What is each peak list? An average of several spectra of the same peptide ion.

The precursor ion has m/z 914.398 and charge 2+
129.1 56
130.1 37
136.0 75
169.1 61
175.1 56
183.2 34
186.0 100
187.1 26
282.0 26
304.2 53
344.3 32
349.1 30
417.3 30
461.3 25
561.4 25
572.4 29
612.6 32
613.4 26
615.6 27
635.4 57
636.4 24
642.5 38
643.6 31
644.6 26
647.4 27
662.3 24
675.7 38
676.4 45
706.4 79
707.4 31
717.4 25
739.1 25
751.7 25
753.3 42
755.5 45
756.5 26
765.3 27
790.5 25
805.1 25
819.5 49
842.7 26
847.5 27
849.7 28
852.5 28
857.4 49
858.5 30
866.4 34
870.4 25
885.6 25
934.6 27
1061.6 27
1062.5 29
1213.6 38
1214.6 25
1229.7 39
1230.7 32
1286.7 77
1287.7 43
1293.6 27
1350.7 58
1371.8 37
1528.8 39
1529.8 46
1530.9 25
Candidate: GQYEGPDM[Oxidation]DLAAM[Oxidation]LER, 0.99
Elemental formula: C75H118N20O29S2 | Stretches of unproven order: G1-Q2, P6-M8, A12-M13
Matched peaks: y1 = 175.1; y2 = 304.2; y3 = 417.3; y5 = 635.4; y6 = 706.4; y7 = 819.5; y8 = 934.6; y11 = 1293.6; y11^2 = 647.4; y12 = 1350.7; b2 = 186.0; b3 = 349.1; b2-17 = 169.1; b4-17 = 461.3; imm Y = 136.0; y5+i = 636.4; y6+i = 707.4

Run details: Source organism: Zea mays. Peptide fragmentation: HCD. Fragments were measured at unit resolution, so match them within 0.5 m/z.